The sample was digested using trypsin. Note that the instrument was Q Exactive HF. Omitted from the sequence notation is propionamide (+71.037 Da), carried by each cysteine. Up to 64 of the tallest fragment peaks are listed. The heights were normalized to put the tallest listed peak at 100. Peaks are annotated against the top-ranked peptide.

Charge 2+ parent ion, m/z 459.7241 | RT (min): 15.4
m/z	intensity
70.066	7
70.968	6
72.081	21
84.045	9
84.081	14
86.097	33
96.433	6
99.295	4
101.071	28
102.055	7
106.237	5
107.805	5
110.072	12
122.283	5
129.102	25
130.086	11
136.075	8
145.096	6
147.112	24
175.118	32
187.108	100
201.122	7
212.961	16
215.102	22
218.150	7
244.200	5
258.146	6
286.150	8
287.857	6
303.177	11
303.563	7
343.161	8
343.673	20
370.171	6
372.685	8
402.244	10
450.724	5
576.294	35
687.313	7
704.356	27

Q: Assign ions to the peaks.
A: 175.12 y1, 303.18 y2, 402.24 y3, 576.29 y4, 704.36 y5, 215.10 b2, 343.16 b3, 286.15 y2-NH3, 687.31 y5-NH3, 187.11 a2, 450.72 parent-H2O^2+, 72.08 imm. V, 84.05 imm. Q-NH3, 101.07 imm. Q

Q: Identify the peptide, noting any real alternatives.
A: DVQCVQR [90%]

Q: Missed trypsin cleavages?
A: No missed sites.

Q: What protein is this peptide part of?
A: Complement component C7 (C7, Q29RQ1), residues 685 to 691.

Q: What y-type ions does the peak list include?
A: y1, y2, y3, y4 and y5.

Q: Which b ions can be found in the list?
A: b2 and b3.